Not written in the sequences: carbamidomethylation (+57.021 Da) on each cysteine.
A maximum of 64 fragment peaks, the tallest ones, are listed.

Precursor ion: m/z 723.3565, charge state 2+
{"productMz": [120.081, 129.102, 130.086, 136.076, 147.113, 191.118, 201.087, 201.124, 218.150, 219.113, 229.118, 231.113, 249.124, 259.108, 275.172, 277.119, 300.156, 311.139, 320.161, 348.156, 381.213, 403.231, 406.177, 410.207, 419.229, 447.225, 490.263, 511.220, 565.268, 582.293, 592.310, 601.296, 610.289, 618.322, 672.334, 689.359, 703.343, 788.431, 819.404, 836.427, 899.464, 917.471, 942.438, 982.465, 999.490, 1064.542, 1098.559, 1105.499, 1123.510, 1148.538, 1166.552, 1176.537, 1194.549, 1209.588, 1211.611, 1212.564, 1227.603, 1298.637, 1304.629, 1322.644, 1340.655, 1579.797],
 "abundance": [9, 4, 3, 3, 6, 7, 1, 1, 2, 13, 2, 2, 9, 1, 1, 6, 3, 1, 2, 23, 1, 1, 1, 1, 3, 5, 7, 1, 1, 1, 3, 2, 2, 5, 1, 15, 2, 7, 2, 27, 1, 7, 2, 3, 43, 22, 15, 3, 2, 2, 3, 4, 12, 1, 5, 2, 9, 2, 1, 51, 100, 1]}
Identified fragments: 147.113 y1; 275.172 y2; 403.231 y3; 490.263 y4; 618.322 y5; 689.359 y6; 836.427 y7; 999.490 y8; 1098.559 y9; 1227.603 y10; 1298.637 y11; 219.113 b2; 348.156 b3; 447.225 b4; 610.289 b5; 129.102 y1-H2O; 130.086 y1-NH3; 601.296 y5-NH3; 672.334 y6-NH3; 819.404 y7-NH3; 410.207 y7-NH3++; 982.465 y8-NH3; 1209.588 y10-H2O; 191.118 a2; 320.161 a3; 419.229 a4; 582.293 a5; 201.087 int AE; 201.124 int EV-CO; 229.118 int EV; 300.156 int AEV; 311.139 int YF; 120.081 imm(F); 136.076 imm(Y)
Top hit: FAEVYFAQSQQK - near certain, 99%
Mods: none
Formula: C67H96N16O20
Precursor mass error: -0.2 ppm
Cleavages seen: 11 of 11
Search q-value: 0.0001
From protein: Malectin (MLEC, Q14165)
Species: Homo sapiens
Neutral mass: 1444.698 Da
Order taken from the database: none

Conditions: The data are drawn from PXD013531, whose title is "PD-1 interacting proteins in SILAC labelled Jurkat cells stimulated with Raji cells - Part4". Sample organism: Homo sapiens. Sample details: strain: Jurkat T cells with heavy-labelled Raji B cells; material: PD-1-OST affinity-purified complexes from cell lysate; extract: Strep-Tactin affinity purification. The protein sample was treated with trypsin for digestion. Instrument = Orbitrap Fusion Lumos. The software merged each recognised isotope cluster into one peak at charge 1.